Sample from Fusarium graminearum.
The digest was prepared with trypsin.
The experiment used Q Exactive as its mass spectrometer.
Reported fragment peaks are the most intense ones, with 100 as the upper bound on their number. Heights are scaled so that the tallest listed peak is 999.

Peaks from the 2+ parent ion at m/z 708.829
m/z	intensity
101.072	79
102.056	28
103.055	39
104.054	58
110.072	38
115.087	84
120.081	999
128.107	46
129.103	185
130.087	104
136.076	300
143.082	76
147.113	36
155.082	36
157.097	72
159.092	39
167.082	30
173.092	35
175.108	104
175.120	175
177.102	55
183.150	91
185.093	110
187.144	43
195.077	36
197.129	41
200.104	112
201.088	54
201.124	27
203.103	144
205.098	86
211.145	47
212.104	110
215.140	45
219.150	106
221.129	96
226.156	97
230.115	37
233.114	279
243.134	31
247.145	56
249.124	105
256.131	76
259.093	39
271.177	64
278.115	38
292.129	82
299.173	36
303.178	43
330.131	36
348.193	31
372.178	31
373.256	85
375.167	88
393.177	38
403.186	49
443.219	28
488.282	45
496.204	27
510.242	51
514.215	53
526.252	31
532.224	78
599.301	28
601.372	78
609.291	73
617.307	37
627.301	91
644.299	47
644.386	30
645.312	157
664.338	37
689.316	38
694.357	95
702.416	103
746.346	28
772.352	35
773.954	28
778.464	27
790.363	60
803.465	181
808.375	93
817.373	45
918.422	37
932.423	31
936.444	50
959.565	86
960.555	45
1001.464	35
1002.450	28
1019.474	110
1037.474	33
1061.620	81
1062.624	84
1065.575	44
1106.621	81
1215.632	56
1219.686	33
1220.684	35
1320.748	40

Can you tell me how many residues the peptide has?
12 residues long.

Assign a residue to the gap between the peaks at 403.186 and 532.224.
A residue mass of 129.043, that of glutamate (E), matches the observed gap of 129.038.

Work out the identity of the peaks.
immonium Q: 101.072
immonium E: 102.056
immonium F: 120.081
immonium Y: 136.076
a2: 175.108
b2-H2O: 185.093
b2: 203.103
y2: 233.114
b3-H2O: 256.131
internal AEE: 330.131
internal TFV: 348.193
internal EEL: 372.178
internal YQT-H2O: 375.167
internal YQT: 393.177
b4: 403.186
b5-H2O: 514.215
b5: 532.224
y5: 609.291
b6-H2O: 627.301
b6: 645.312
y6: 772.352
b7-H2O: 790.363
b7: 808.375
b8-H2O: 918.422
b8: 936.444
b9-H2O: 1019.474
b9: 1037.474

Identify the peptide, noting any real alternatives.
TTAEELYQTFVD - 99%

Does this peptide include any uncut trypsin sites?
Zero missed sites.

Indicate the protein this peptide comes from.
Uncharacterized protein (MDCFG202_LOCUS369303, A0A8H3JNX3, Gibberella zeae), residues 201 to 212; number of other genes with the same peptide: 1.

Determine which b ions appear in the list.
b2, b4, b5, b6, b7, b8 and b9.